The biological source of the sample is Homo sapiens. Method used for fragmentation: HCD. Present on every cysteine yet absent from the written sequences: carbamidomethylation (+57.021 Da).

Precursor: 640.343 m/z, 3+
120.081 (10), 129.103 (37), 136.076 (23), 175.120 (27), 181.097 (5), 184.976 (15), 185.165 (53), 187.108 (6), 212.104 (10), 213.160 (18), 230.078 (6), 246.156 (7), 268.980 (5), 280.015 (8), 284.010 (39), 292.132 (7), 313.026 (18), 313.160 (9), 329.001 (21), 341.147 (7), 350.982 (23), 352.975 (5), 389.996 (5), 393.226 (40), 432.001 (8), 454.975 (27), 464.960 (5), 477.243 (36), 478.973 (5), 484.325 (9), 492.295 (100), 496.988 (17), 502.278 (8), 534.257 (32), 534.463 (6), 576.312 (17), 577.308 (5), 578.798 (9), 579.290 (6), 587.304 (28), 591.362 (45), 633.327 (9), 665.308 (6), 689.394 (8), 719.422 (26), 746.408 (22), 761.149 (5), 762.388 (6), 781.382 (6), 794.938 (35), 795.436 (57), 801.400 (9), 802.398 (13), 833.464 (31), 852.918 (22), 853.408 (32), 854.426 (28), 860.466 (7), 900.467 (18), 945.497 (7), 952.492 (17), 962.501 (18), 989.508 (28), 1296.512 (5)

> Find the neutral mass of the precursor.
Result 1918.007 Da; calc: (m/z − 1.00728) × 3.

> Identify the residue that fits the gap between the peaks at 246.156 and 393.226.
Observed difference: 147.070. Matching residue: phenylalanine (F). Residue mass: 147.068.

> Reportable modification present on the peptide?
The answer is no.

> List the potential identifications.
VIKEEFPNENQVVFAR
Certainty: near certain

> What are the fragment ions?
175.120  y1
246.156  y2
393.226  y3
492.295  y4
591.362  y5
719.422  y6
833.464  y7
962.501  y8
587.304  y10 2+
213.160  b2
746.408  b6
578.798  y10-NH3 2+
185.165  a2
341.147  internal PNE
534.257  internal KEEF
120.081  Imm-F

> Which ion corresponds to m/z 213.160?
m/z 213.160 is identified as b2, representing the first 2 residues (VI), charge 1+.